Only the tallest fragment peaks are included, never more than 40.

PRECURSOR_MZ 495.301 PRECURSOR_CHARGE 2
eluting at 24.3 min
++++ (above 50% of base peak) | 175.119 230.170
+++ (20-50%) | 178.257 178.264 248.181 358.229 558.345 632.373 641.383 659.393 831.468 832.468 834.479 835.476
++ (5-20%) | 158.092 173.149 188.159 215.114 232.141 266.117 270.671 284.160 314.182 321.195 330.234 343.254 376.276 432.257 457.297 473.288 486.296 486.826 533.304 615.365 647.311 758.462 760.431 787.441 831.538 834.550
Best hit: (tmt)-QVTTVGR (confidence 99%)
Modified residues: a TMT 6/10/11-plex tag on the N-terminus
Formula: C39[13C]4H77N12[15N]O13
Monoisotopic mass: 988.5868 Da
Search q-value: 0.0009
Observed mass: 988.587 Da
Stretches of unproven order: none
Identified fragments: 230.170 (whole tag) | 175.119 (y1) | 659.393 (b4) | 358.229 (b1) | 641.383 (b4-H2O) | 558.345 (b3) | 632.373 (y6) | 457.297 (b2) | 158.092 (y1-NH3) | 330.234 (a1) | 215.114 (y2-NH3) | 533.304 (y5) | 486.296 (precursor-H2O++) | 758.462 (b5) | 432.257 (y4) | 314.182 (y3-NH3) | 232.141 (y2)

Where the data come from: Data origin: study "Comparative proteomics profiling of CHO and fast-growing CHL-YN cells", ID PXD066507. Taxonomy: Cricetulus griseus. Experimental condition: tmt channels: CHO-K1-IgG cells, CHL-YN-IgG cells, lung tissue (triplicates); fraction: 23. The digest was prepared with trypsin. Instrument and fragmentation method: Orbitrap Fusion Lumos, HCD.